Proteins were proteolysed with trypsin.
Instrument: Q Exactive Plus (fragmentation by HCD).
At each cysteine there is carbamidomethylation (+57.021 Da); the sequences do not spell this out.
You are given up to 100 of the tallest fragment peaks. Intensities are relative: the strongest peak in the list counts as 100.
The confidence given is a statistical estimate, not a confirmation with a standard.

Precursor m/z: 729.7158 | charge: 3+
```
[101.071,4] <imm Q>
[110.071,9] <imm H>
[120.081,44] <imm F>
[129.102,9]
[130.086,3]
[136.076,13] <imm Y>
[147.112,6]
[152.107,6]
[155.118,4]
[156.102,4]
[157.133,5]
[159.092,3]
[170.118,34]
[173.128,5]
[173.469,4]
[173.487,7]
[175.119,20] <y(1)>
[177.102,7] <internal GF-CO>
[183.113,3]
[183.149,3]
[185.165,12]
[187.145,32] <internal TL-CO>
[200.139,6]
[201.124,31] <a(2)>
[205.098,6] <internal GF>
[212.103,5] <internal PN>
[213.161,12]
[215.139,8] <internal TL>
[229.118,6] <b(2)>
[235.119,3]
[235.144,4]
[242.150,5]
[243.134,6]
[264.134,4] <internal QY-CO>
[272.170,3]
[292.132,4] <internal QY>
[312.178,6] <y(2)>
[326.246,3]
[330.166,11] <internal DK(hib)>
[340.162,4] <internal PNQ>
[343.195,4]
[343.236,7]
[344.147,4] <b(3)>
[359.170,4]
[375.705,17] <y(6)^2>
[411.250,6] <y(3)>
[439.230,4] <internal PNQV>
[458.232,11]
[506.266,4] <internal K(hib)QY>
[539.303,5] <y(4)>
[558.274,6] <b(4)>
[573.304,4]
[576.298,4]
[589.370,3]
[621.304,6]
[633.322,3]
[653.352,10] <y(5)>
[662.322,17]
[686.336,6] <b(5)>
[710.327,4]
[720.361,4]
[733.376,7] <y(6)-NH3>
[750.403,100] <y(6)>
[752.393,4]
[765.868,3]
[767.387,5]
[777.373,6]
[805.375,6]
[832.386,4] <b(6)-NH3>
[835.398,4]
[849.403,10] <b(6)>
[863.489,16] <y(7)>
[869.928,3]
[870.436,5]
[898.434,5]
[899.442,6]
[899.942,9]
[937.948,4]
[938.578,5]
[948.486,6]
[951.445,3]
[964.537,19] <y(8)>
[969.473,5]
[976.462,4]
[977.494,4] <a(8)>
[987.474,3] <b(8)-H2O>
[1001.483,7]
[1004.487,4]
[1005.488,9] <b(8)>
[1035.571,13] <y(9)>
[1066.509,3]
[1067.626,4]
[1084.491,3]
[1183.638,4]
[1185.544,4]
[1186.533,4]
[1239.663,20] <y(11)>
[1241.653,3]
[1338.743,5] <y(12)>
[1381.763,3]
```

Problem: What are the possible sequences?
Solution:
1. DIDK(hib)QYVGFATLPNQVHR (confidence 0.85)

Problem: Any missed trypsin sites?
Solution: None were missed.

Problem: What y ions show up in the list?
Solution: y1, y2, y3, y4, y5, y6, y7, y8, y9, y11 and y12.